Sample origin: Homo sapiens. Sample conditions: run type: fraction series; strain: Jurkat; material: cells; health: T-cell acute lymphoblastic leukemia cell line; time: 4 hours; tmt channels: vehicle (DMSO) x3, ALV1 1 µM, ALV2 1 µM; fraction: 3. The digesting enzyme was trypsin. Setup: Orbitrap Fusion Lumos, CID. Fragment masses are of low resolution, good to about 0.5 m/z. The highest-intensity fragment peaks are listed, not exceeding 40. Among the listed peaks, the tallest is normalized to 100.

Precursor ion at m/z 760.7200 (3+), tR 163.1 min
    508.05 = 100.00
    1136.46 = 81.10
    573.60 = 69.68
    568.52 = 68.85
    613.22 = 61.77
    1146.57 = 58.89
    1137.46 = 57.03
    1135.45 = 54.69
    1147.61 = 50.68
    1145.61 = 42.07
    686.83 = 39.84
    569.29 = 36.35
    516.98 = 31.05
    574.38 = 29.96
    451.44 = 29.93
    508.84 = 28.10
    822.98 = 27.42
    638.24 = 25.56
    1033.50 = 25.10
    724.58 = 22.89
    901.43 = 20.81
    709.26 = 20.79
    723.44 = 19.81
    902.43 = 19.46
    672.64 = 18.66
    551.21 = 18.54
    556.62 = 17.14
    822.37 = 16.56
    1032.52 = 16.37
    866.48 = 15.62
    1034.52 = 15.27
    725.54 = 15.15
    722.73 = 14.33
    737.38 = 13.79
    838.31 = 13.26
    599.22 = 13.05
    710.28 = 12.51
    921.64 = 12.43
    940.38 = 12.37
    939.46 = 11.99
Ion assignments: 568.52: y10^2; 1135.45: y10; 1145.61: b8; 638.24: y5; 901.43: b6-H2O; 709.26: y6; 551.21: y4; 822.37: b13^2; 1032.52: b7; 838.31: y7; 710.28: y6 13C; 939.46: y8
Sequences that fit:
1) (tmt)-DITC(cam)LSLLPVTEASEC(cam)SR (good, 90%)
PTMs: a TMT 6/10/11-plex tag on the N-terminus, carbamidomethylation on C4 and carbamidomethylation on C16
Elemental formula: C92[13C]4H163N24[15N]O34S2
Calculated monoisotopic mass: 2279.1340 Da
Mass error: +1.8 ppm
Intensity explained: 26%
From protein: Zinc finger protein 410 (ZNF410, Q86VK4)
Location: 35-52
Observed mass: 2279.138 Da
Stretches of unproven order: D1-L7, P9-V10, E15-R18